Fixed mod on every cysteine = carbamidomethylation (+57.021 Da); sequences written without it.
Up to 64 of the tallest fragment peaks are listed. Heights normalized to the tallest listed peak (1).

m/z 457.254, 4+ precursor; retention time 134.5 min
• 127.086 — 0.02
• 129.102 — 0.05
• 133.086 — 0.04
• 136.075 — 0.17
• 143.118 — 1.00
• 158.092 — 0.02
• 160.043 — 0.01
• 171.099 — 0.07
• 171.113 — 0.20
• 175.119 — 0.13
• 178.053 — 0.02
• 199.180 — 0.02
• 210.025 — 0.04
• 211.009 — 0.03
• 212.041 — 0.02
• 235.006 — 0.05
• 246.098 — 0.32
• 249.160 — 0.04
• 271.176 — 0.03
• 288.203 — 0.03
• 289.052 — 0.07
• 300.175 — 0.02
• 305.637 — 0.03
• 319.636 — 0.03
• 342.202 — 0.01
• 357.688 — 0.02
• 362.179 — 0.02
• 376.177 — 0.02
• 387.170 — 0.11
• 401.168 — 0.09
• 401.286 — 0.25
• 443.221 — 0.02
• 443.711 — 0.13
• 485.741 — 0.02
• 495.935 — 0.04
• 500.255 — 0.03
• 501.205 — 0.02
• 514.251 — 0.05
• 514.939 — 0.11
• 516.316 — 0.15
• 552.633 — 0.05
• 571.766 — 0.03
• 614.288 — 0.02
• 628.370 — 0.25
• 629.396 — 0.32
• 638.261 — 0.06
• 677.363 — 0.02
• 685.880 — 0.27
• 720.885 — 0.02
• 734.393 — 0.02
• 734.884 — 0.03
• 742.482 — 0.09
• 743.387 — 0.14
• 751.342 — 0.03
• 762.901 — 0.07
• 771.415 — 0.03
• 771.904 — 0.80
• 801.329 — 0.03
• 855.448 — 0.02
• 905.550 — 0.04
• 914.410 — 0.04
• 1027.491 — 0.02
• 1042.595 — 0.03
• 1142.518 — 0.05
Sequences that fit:
  GIIGN[Deamidated]DGRHYILDLLR (0.98)
Monoisotopic mass: 1824.9846 Da
Assignments:
• 127.086 — 0.02 ?
• 129.102 — 0.05 ?
• 133.086 — 0.04 ?
• 136.075 — 0.17 immonium Y
• 143.118 — 1.00 a2
• 158.092 — 0.02 y1-NH3
• 160.043 — 0.01 ?
• 171.099 — 0.07 ?
• 171.113 — 0.20 b2
• 175.119 — 0.13 y1
• 178.053 — 0.02 ?
• 199.180 — 0.02 ?
• 210.025 — 0.04 ?
• 211.009 — 0.03 ?
• 212.041 — 0.02 ?
• 235.006 — 0.05 ?
• 246.098 — 0.32 ?
• 249.160 — 0.04 ?
• 271.176 — 0.03 y2-NH3
• 288.203 — 0.03 y2
• 289.052 — 0.07 ?
• 300.175 — 0.02 ?
• 305.637 — 0.03 ?
• 319.636 — 0.03 ?
• 342.202 — 0.01 internal ILD
• 357.688 — 0.02 ?
• 362.179 — 0.02 b10^3
• 376.177 — 0.02 ?
• 387.170 — 0.11 ?
• 401.168 — 0.09 internal IGN[Deamidated]D
• 401.286 — 0.25 y3
• 443.221 — 0.02 ?
• 443.711 — 0.13 ?
• 485.741 — 0.02 ?
• 495.935 — 0.04 y12^3
• 500.255 — 0.03 ?
• 501.205 — 0.02 ?
• 514.251 — 0.05 internal GRHY
• 514.939 — 0.11 y13^3
• 516.316 — 0.15 y4
• 552.633 — 0.05 y14^3
• 571.766 — 0.03 ?
• 614.288 — 0.02 ?
• 628.370 — 0.25 y10^2
• 629.396 — 0.32 y5
• 638.261 — 0.06 ?
• 677.363 — 0.02 y11-NH3^2
• 685.880 — 0.27 y11^2
• 720.885 — 0.02 ?
• 734.393 — 0.02 y12-H2O^2
• 734.884 — 0.03 y12-NH3^2
• 742.482 — 0.09 y6
• 743.387 — 0.14 y12^2
• 751.342 — 0.03 ?
• 762.901 — 0.07 y13-H2O^2
• 771.415 — 0.03 ?
• 771.904 — 0.80 y13^2
• 801.329 — 0.03 ?
• 855.448 — 0.02 ?
• 905.550 — 0.04 y7
• 914.410 — 0.04 ?
• 1027.491 — 0.02 ?
• 1042.595 — 0.03 y8
• 1142.518 — 0.05 ?

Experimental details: Species in the dataset: Homo sapiens and Mus musculus. Proteolysis was carried out with trypsin. The instrument used was Q Exactive.